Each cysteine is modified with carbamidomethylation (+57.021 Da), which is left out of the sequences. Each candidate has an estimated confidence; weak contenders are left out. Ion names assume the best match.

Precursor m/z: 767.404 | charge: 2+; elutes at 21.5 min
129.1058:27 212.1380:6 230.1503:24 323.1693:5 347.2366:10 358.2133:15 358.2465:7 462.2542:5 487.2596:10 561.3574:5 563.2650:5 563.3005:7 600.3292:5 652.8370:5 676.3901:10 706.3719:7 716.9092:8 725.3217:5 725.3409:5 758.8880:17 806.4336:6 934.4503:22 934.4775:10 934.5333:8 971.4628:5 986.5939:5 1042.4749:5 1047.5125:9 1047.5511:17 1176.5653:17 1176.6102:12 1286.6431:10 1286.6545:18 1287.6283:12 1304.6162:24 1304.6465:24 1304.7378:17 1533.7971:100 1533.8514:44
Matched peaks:
mz,ion
462.2542,y4+
563.3005,y5+
676.3901,y6+
934.4775,y8+
1047.5511,y9+
1176.6102,y10+
1304.6465,y11+
652.8370,y11++
230.1503,b2+
358.2133,b3+
487.2596,b4+
600.3292,b5+
1286.6431,y11-H2O+
1287.6283,y11-NH3+
212.1380,b2-H2O+
758.8880,prec-NH3++
1533.7971,prec+
Rank 1: TKQEIEELTDTVK
ID confidence: 99%
Modified residues: none
Calculated mass: 1532.7934 Da
Matched intensity: 52%
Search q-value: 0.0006
Species: Opisthorchis viverrini
Precursor neutral mass: 1532.793 Da
Stretches of unproven order: T1-K2, D10-K13

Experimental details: Sample from Opisthorchis viverrini. Conditions of this sample: material: extracellular vesicles pelleting at 15,000 g (microvesicles); extract: EV cargo (luminal) proteins. The proteins underwent trypsin digestion. The instrument used was TripleTOF 6600.